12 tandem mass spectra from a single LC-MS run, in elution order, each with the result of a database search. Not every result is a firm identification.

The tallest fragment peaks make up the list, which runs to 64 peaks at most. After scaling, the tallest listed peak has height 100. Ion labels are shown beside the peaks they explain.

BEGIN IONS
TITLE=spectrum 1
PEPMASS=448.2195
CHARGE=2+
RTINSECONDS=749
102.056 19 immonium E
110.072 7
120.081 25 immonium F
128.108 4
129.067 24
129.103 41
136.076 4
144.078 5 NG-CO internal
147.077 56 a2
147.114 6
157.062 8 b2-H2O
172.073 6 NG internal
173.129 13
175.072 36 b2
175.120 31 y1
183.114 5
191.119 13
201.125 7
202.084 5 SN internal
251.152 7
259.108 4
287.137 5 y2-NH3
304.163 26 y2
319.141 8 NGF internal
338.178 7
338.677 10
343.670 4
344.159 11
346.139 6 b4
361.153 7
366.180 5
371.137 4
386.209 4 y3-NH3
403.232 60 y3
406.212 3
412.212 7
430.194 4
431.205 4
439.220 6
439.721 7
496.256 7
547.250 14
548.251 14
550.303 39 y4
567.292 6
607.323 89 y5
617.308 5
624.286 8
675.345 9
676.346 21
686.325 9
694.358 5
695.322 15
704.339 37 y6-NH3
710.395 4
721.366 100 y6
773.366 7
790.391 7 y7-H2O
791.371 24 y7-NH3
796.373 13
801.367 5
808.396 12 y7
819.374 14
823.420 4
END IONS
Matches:
1. SSNGFVER [99%]
PTMs: none
Mass error: +5.5 ppm
Matched intensity: 62%
Order not shown by the fragments: none

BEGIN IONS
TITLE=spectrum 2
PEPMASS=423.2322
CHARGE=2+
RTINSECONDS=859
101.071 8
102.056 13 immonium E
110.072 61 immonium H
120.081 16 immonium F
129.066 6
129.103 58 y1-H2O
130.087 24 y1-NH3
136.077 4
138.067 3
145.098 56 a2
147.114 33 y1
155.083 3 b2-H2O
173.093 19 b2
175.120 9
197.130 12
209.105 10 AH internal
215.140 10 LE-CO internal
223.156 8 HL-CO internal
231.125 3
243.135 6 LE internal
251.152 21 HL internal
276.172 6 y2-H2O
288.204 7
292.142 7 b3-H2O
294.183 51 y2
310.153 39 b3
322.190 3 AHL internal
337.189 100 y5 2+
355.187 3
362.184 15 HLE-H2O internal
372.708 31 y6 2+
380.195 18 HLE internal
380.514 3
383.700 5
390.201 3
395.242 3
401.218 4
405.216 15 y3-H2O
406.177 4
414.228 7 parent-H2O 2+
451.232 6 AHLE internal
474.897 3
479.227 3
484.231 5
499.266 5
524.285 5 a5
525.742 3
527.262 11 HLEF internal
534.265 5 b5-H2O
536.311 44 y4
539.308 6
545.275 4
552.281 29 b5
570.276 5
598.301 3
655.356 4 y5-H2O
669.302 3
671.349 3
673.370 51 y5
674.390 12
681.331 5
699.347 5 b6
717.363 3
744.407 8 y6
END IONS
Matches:
1. TAHLEFK [99%]
PTMs: none
Mass error: +6.5 ppm
Matched intensity: 85%
Order not shown by the fragments: L4-E5

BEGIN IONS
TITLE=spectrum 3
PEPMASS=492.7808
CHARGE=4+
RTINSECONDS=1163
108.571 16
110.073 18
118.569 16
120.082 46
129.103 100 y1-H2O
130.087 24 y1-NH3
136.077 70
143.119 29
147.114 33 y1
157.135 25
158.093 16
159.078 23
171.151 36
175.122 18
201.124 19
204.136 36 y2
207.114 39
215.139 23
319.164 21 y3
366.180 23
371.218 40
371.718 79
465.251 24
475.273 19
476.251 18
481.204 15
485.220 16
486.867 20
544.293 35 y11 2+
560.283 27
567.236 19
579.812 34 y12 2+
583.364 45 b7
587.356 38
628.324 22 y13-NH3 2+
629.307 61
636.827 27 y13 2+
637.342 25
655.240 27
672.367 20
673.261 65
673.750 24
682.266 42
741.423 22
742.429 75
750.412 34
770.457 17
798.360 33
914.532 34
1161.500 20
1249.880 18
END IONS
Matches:
1. AKLAAAGLNAGNAEKVAVDGK [90%]
PTMs: none
Mass error: +7.2 ppm
Matched intensity: 23%
Order not shown by the fragments: A1-G7, G11-V18

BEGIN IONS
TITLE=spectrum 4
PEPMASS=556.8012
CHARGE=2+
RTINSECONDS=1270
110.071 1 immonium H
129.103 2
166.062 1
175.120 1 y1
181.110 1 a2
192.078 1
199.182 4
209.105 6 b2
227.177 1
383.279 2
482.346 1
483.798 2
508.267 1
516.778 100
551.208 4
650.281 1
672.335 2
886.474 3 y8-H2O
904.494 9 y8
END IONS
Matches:
1. AHPGLFDTVR [60%]

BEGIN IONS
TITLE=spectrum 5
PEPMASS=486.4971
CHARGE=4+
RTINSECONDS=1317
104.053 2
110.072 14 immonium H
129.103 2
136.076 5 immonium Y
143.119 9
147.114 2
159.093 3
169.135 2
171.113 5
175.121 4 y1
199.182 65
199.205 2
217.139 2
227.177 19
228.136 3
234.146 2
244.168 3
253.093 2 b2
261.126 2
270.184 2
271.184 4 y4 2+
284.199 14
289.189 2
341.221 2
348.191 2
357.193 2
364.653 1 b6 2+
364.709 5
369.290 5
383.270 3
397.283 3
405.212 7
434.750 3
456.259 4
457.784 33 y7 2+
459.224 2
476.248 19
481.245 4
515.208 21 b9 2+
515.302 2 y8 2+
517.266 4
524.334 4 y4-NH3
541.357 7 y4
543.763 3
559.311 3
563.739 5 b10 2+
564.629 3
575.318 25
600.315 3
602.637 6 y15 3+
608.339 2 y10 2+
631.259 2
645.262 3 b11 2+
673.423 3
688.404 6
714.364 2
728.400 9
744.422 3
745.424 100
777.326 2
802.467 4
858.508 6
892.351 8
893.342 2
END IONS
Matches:
1. HDGRFDGEDPYLPLRR [99%]
PTMs: none
Mass error: +7.6 ppm
Matched intensity: 22%
Order not shown by the fragments: G3-D6, G7-E8, P13-R15
Probable second peptide in the scan: LIGLVAGNSK, charge 2, m/z 486.30; its peaks: 147.114 (y1) | 227.177 (b2) | 234.146 (y2) | 284.199 (b3) | 348.191 (y3) | 397.283 (b4) | 405.212 (y4) | 476.248 (y5) | 575.318 (y6) | 688.404 (y7) | 745.424 (y8) | 858.508 (y9)

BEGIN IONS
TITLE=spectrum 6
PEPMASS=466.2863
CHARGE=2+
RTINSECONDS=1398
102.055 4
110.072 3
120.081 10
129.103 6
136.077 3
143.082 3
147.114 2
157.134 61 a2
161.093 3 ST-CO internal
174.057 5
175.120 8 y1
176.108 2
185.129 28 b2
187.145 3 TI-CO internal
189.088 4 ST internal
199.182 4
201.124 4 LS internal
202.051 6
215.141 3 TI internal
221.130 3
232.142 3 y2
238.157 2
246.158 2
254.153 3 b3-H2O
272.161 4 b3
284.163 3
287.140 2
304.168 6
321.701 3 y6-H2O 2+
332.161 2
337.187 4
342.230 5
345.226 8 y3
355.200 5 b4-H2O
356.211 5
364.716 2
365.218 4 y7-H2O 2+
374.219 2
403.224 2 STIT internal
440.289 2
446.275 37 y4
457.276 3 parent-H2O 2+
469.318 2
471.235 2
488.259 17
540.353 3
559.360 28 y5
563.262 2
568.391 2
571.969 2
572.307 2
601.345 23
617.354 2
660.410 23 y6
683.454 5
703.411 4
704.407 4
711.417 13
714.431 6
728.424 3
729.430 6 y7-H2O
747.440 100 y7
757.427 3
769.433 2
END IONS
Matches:
1. ALSTITLGR [99%]
PTMs: none
Mass error: +8.8 ppm
Matched intensity: 65%
Order not shown by the fragments: A1-L2

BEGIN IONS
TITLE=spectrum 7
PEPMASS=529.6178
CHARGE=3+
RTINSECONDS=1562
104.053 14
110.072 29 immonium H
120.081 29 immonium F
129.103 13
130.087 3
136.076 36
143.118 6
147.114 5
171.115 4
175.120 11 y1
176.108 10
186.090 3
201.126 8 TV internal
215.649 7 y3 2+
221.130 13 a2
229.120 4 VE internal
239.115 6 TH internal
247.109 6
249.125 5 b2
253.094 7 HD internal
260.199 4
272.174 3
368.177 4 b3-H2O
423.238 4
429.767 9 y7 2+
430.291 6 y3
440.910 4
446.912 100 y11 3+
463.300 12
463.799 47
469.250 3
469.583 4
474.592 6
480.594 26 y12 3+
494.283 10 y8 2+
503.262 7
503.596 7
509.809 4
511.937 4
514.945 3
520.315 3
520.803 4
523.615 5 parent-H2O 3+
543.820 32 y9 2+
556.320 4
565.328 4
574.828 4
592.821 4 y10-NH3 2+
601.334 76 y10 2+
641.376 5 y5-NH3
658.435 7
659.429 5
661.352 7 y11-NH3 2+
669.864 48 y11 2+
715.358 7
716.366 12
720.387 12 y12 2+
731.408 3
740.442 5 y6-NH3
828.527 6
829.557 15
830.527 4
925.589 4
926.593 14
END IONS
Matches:
1. FTHDVETVLDRVR [99%]
PTMs: none
Mass error: +6.5 ppm
Matched intensity: 60%
Order not shown by the fragments: T7-D10, R11-V12

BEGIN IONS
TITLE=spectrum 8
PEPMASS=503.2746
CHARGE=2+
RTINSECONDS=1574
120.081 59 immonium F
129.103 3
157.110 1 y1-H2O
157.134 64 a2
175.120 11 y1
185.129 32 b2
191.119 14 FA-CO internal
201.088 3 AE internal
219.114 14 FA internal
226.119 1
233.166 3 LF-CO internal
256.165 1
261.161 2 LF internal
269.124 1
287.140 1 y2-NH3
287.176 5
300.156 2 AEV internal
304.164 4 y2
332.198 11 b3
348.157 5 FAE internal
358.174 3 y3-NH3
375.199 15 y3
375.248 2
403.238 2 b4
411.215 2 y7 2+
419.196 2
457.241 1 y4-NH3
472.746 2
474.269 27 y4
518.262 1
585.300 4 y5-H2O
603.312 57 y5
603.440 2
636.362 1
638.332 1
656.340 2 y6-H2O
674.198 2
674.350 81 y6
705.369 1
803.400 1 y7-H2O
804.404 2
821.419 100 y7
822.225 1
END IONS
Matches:
1. ALFAEVAER [99%]
PTMs: none
Mass error: +5.5 ppm
Matched intensity: 95%
Order not shown by the fragments: A1-L2

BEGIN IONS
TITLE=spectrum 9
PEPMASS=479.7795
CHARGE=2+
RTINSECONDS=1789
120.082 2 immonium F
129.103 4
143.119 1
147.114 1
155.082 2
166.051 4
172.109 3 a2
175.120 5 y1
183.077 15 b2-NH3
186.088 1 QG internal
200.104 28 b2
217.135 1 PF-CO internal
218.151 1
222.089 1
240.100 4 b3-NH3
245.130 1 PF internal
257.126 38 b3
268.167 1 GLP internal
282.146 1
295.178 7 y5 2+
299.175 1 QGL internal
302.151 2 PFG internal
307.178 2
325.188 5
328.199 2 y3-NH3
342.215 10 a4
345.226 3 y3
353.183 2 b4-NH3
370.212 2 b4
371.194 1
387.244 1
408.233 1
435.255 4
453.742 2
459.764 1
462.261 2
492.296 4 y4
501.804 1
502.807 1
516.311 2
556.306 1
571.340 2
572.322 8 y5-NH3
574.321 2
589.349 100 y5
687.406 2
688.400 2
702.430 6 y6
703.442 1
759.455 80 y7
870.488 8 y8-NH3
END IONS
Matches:
1. AQGLPFGIR [99%]
PTMs: none
Mass error: +5.1 ppm
Matched intensity: 87%
Order not shown by the fragments: A1-Q2, G7-I8

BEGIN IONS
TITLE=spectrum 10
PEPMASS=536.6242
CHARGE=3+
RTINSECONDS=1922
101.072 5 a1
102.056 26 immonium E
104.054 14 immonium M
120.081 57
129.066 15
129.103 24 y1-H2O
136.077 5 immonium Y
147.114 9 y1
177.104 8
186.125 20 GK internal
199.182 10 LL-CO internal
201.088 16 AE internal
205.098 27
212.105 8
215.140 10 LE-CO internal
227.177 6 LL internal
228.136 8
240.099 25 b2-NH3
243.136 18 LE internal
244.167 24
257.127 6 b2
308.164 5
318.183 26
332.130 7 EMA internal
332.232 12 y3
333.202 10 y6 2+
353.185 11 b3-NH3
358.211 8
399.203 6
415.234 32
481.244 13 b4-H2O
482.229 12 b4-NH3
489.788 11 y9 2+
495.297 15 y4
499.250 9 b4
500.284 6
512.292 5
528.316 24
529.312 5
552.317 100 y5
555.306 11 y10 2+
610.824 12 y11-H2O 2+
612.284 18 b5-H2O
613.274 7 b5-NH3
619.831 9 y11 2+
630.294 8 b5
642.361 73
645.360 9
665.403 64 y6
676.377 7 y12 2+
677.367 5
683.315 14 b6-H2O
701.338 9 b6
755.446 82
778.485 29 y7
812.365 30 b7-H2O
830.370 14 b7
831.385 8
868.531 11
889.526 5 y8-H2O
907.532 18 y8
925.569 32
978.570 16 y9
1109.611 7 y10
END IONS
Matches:
1. QQLEMAELLGYGKK [99%]
PTMs: none
Mass error: +7.4 ppm
Matched intensity: 58%
Order not shown by the fragments: G12-K13
Probable second peptide in the scan: FGILNIGNPK, charge 2, m/z 536.81; its peaks: 205.098 (b2) | 244.167 (y2) | 318.183 (b3) | 358.211 (y3) | 415.234 (y4) | 528.316 (y5) | 642.361 (y6) | 755.446 (y7) | 868.531 (y8)

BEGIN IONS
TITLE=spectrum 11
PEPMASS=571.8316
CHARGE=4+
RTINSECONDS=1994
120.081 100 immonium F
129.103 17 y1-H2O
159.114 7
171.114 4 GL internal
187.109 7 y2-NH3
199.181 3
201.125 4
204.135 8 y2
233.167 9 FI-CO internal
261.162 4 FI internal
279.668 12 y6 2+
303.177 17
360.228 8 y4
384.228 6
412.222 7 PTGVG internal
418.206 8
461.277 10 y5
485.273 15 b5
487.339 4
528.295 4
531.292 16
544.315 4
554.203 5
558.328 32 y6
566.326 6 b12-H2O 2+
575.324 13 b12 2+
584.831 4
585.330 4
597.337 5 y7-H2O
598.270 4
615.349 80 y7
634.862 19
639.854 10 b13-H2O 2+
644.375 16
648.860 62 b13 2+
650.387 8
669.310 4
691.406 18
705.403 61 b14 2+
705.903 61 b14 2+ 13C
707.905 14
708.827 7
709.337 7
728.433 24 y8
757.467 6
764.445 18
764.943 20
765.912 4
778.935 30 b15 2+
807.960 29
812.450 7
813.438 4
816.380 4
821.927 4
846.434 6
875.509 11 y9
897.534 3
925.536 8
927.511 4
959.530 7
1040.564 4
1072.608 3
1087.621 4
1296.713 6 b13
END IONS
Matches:
1. AGLKDPGRPIGSFIFLGPTGVGK [90%]
PTMs: none
Mass error: +10.2 ppm
Matched intensity: 65%
Order not shown by the fragments: A1-D5, P6-S12, G20-V21, G22-K23
Probable second peptide in the scan: MTDHIAFSADKQALLLLDQR, charge 4, m/z 572.30; its peaks: 303.177 (y2) | 418.206 (y3) | 531.292 (y4) | 598.270 (b5) | 644.375 (y5) | 669.310 (b6) | 816.380 (b7)

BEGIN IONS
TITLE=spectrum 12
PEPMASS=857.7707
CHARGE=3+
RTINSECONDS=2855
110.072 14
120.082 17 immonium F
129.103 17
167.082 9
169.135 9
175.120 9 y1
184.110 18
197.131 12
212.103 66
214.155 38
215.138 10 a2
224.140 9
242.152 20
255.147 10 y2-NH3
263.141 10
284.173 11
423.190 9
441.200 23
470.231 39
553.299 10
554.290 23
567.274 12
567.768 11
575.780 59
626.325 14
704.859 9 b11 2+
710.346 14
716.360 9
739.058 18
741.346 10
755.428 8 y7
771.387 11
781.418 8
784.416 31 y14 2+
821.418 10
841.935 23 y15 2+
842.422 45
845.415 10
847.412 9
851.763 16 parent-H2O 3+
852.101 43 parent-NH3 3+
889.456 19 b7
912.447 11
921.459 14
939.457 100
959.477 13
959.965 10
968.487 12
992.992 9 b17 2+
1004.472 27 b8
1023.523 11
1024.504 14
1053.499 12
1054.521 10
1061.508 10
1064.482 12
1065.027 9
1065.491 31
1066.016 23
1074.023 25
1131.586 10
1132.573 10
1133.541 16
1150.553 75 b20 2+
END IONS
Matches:
1. EIDRLFDDTFRGFGFPALAMPR [90%]
PTMs: none
Mass error: +6.3 ppm
Matched intensity: 25%
Order not shown by the fragments: E1-D7, T9-R11, G12-F15, P16-A17, L18-M20

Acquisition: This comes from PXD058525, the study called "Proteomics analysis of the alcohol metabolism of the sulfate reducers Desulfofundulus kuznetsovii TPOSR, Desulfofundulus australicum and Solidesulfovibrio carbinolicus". The sample: material: cells; genotype: wild type; treatment: electron donor: methanol; dose: 20 mM; medium: sulfate basal medium with cobalt and vitamin B12; time: mid-exponential phase. The digesting enzyme was trypsin. Setup: Orbitrap Exploris 480, HCD.